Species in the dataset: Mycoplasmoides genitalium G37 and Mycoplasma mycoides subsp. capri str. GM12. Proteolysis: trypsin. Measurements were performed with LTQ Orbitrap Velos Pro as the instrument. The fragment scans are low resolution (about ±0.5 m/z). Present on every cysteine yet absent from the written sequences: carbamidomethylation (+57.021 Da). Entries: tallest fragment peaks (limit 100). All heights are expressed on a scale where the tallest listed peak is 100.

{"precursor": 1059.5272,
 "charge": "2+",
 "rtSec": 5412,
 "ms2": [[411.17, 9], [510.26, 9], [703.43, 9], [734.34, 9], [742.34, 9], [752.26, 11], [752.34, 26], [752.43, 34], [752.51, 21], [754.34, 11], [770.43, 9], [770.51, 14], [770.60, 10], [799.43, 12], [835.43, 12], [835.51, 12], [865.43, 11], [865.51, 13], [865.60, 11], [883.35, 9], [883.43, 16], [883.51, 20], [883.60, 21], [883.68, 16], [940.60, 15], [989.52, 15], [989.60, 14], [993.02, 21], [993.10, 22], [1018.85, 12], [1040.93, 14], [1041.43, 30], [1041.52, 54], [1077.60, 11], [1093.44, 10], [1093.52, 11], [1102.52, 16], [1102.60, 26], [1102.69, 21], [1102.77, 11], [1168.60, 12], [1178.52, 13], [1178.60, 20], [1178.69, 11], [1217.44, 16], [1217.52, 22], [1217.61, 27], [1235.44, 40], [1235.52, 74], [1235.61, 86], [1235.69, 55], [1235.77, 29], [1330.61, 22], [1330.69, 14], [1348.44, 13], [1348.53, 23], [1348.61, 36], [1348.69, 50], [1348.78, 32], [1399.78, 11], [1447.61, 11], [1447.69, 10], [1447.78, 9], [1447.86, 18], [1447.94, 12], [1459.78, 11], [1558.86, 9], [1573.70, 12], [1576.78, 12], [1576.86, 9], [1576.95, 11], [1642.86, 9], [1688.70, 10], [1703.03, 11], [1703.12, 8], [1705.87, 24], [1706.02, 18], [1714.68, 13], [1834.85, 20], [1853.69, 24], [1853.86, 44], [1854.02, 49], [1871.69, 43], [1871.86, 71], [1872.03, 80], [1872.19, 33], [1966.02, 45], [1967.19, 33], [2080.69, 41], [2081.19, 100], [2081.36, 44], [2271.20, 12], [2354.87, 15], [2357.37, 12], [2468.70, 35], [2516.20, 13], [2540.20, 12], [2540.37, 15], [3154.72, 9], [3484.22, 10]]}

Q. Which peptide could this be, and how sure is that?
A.
#1 EISVLEVIGTNQTDDKELD | 99%

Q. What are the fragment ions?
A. 734.34 [y6], 835.43 [y7], 1077.60 [y9], 1178.60 [y10], 1235.61 [y11], 1348.69 [y12], 1447.86 [y13], 1576.78 [y14], 770.51 [b7], 883.60 [b8], 940.60 [b9], 1041.52 [b10], 1872.03 [b17], 993.10 [b18^2+], 1217.61 [y11-H2O], 1330.61 [y12-H2O], 411.17 [b4-H2O], 752.43 [b7-H2O], 865.51 [b8-H2O], 1854.02 [b17-H2O], 742.34 [a7]